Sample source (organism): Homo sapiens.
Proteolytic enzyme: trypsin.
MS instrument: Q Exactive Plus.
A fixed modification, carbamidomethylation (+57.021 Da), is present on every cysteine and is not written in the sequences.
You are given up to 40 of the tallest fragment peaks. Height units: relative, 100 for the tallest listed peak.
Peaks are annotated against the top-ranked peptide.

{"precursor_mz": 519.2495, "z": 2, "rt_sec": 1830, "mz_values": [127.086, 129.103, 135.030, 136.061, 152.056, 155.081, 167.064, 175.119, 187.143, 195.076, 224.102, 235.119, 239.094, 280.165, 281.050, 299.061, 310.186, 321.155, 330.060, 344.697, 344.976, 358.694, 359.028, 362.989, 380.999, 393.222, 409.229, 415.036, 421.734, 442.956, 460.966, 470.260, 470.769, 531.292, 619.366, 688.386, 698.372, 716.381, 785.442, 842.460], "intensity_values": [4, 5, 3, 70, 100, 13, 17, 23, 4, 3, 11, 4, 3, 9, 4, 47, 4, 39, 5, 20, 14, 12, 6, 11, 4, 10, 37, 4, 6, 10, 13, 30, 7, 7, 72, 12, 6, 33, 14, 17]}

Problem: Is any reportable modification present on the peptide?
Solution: Yes, the peptide bears phosphorylation on S4.

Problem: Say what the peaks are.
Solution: 175.119 (y(1) +R), 409.229 (y(3) +PH), 619.366 (y(5) +PL), 310.186 (y(5)^2), 155.081 (b(2) +PG), 688.386 (y(6)-H3PO4), 344.697 (y(6)-H3PO4^2), 785.442 (y(7)-H3PO4), 393.222 (y(7)-H3PO4^2), 842.460 (y(8)-H3PO4), 421.734 (y(8)-H3PO4^2), 321.155 (b(4)-H3PO4), 531.292 (b(6)-H3PO4), 127.086 (a(2)), 470.260 (precursor-H3PO4^2), 235.119 (int(PH))

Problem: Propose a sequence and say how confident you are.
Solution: PGPS(ph)PLPHR - very high, 99%

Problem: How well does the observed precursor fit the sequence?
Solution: theoretical_mz=519.2500; error=-1.0 ppm.